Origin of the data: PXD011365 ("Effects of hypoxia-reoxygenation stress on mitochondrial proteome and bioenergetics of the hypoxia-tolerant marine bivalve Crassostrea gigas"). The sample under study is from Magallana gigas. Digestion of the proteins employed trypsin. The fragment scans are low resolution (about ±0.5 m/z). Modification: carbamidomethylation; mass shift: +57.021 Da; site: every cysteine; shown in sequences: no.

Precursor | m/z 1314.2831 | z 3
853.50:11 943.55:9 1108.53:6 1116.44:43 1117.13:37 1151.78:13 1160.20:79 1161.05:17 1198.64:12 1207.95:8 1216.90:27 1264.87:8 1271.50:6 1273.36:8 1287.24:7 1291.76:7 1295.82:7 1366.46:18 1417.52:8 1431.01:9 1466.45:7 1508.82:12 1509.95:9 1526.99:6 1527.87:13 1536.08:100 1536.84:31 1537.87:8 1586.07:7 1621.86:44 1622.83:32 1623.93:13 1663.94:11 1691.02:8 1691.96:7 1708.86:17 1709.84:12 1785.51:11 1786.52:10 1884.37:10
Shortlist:
1) NQEGLNDVPLEGEILSPNAGTEGEEQEFNTLDEPVR picked at isotope +1 (very weak)
2) NQEGLNDVPLEGEILSPNAGTEGEEQ[Deamidated]EFNTLDEPVR (very weak)
3) NQEGLNDVPLEGEILSPN[Deamidated]AGTEGEEQEFNTLDEPVR (very weak)
4) NQEGLNDVPLEGEILSPNAGTEGEEQEFN[Deamidated]TLDEPVR (very weak)
Fragment annotation (first sequence): {"y8": 943.55, "y20++": 1116.44, "y21++": 1160.20, "y22++": 1216.90, "y23++": 1273.36, "y25++": 1366.46, "y26++": 1431.01, "y28++": 1536.08, "b14": 1508.82, "b15": 1621.86, "b16": 1708.86, "y28-H2O++": 1526.99, "b8-NH3": 853.50, "b14 M+1": 1509.95, "b15 M+1": 1622.83, "b16 M+1": 1709.84}